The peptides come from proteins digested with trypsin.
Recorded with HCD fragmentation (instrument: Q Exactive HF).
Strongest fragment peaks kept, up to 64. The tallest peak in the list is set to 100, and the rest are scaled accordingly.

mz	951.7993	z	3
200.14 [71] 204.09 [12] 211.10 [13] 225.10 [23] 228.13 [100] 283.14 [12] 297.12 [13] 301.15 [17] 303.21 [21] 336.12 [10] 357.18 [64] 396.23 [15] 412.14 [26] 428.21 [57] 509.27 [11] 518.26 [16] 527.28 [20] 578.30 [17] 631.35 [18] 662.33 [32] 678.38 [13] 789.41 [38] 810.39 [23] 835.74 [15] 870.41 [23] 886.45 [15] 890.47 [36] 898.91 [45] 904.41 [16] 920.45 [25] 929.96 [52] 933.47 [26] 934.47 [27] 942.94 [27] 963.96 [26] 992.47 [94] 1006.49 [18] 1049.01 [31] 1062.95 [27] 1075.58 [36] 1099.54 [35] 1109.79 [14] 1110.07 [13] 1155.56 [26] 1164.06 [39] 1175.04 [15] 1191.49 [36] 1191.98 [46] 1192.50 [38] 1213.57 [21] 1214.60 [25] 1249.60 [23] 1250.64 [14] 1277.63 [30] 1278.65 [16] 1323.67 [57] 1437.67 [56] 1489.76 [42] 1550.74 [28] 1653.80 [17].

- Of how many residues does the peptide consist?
  26 residues long.

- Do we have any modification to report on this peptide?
  Yes, the peptide bears carbamidomethylation on C15 and carbamidomethylation on K18.

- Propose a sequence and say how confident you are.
  NLEAVETLGSTSTIC[Carbamidomethyl]SDK[Carbamidomethyl]TGTLTQNR, probable

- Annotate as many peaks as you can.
  - a(2)+, 200.14
- b(2)-NH3+, 211.10
- b(2)+, 228.13
- int(DK[Carbamidomethyl]), 301.15
- b(3)+, 357.18
- b(4)+, 428.21
- b(5)-H2O+, 509.27
- y(4)+, 518.26
- b(5)+, 527.28
- y(5)+, 631.35
- y(7)+, 789.41
- y(8)+, 890.47
- y(16)++, 920.45
- y(17)++, 963.96
- y(18)++, 992.47
- y(19)++, 1049.01
- y(9)+, 1075.58
- y(20)++, 1099.54
- y(21)-NH3++, 1155.56
- y(21)++, 1164.06
- y(22)++, 1213.57
- y(11)+, 1277.63
- y(12)+, 1437.67
- y(13)+, 1550.74